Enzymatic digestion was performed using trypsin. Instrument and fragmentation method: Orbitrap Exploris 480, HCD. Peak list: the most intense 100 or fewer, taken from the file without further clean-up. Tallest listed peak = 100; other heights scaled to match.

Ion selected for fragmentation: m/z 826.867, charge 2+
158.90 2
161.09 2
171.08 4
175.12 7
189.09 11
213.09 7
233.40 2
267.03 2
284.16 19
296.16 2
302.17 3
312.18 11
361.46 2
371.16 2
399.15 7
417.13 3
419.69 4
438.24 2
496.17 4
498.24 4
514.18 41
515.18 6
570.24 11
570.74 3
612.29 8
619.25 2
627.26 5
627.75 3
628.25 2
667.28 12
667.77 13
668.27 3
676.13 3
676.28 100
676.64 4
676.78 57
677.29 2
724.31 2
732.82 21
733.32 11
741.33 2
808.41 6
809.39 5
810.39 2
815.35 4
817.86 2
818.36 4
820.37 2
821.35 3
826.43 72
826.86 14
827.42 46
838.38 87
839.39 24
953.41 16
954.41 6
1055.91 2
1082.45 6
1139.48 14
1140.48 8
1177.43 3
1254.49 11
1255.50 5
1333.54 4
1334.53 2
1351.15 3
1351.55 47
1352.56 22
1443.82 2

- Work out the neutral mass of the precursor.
  Mass (neutral) 1651.719 Da, computed as (m/z − 1.00728) × 2.

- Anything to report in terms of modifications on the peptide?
  Nope.

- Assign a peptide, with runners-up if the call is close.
  TSLPDGEDPENGEHR
Conf.: 0.99

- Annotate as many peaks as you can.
  161.09: a2
171.08: b2-H2O
175.12: y1
189.09: b2
213.09: PD internal
284.16: b3-H2O
302.17: b3
312.18: y2
399.15: PDGE internal
417.13: DGED internal
419.69: y7^2
498.24: y4
514.18: PDGED internal
515.18: PDGED internal M+1
570.24: y10^2
570.74: y10^2 M+1
612.29: y5
619.25: y11-NH3^2
627.75: y11^2
667.28: y12-H2O^2
667.77: y12-NH3^2
668.27: y12-NH3^2 M+1
676.28: y12^2
676.78: y12^2 M+1
724.31: y6-NH3
732.82: y13^2
733.32: y13^2 M+1
741.33: y6
815.35: b8
817.86: parent-H2O^2
818.36: parent-H2O^2 M+1
820.37: y7-H2O
821.35: y7-NH3
826.86: parent^2
838.38: y7
839.39: y7 M+1
953.41: y8
954.41: y8 M+1
1082.45: y9
1139.48: y10
1140.48: y10 M+1
1254.49: y11
1255.50: y11 M+1
1333.54: y12-H2O
1334.53: y12-NH3
1351.55: y12
1352.56: y12 M+1

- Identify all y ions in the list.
  y1, y2, y4, y5, y6, y7, y8, y9, y10, y11, y12 and y13.